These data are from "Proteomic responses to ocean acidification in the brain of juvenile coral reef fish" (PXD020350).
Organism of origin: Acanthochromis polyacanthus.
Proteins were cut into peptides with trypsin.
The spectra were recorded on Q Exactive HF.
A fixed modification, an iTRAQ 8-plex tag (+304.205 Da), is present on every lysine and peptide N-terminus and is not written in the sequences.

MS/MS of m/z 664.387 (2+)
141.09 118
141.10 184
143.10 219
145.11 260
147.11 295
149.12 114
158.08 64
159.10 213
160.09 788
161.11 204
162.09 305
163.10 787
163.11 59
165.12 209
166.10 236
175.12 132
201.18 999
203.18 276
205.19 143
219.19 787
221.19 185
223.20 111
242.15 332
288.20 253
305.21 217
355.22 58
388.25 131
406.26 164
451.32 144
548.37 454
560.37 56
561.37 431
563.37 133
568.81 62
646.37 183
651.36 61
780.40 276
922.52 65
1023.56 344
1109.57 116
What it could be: {"TSGTEPK": "90%"}
PTMs: only the fixed ones; Matched intensity: 14%; Backbone bonds with an ion: 4 of 6
Fragment matches: {"y2": 548.37, "b5": 780.40, "cleaved tag": 305.21, "b1": 406.26, "y1": 451.32, "y6": 922.52, "b4": 651.36}